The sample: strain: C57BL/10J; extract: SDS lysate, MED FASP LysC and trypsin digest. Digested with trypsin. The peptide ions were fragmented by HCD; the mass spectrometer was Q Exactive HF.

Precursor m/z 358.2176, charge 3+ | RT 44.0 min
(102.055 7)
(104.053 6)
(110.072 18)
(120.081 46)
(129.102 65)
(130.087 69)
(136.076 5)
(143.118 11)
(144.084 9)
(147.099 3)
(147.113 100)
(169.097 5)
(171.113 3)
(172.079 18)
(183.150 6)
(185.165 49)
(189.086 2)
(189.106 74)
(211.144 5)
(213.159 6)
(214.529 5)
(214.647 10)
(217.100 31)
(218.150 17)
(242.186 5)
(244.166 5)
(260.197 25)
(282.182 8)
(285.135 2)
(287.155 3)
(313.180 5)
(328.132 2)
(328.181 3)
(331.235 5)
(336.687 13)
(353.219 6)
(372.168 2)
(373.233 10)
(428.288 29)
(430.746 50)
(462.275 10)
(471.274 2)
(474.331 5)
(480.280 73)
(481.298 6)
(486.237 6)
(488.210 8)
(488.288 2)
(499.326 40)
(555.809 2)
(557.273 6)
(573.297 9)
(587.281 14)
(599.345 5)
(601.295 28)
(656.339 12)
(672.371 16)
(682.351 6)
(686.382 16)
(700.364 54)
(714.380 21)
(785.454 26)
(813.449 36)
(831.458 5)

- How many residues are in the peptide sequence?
  The peptide is 9 residues long.

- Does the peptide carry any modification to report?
  No modification to report.

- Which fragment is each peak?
  * 147.113 = y1
* 260.197 = y2
* 474.331 = y4
* 373.233 = y6²⁺
* 430.746 = y7²⁺
* 480.280 = y8²⁺
* 213.159 = b2
* 700.364 = b6
* 813.449 = b7
* 129.102 = y1-H2O
* 130.087 = y1-NH3
* 242.186 = y2-H2O
* 471.274 = y8-H2O²⁺
* 682.351 = b6-H2O
* 185.165 = a2
* 672.371 = a6
* 785.454 = a7
* 488.210 = internal DRDT

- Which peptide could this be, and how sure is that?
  {"LVDRDTLLK": "near certain, 99%"}

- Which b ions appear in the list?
  b2, b6 and b7.

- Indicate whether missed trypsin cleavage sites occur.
  The sequence shows 1: after R4.

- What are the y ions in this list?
  y1, y2, y4, y6, y7 and y8.